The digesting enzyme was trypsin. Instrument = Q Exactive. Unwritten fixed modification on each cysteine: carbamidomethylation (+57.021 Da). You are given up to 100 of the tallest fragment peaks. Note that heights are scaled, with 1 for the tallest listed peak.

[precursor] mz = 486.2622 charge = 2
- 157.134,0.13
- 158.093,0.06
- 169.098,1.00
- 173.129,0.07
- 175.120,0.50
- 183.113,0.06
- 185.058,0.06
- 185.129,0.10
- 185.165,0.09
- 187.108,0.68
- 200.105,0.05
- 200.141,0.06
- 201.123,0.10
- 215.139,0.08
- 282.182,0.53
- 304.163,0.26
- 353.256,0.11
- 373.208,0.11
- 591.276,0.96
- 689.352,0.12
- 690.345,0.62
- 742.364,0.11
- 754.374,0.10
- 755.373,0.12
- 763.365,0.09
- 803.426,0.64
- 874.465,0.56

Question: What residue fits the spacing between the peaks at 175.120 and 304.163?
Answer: The step is 129.043; glutamate (E) has residue mass 129.043 and matches it.

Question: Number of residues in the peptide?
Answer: The peptide has 9 residues.

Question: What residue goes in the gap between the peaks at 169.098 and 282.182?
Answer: It works out to 113.084, which fits leucine or isoleucine (L/I) (residue mass 113.084).

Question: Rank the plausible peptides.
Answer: PALVGTEER (99%)

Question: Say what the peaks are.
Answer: internal AL-CO = 157.13, y1-NH3+ = 158.09, b2+ = 169.10, y1+ = 175.12, internal AL = 185.13, b3+ = 282.18, y2+ = 304.16, y5+ = 591.28, y6+ = 690.35, y7+ = 803.43, y8+ = 874.47

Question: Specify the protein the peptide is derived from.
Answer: Acyl-coenzyme A dehydrogenase (THAPS_269316, B5YP04, Thalassiosira pseudonana), residues 785 to 793; it is shared, with other genes numbering 1.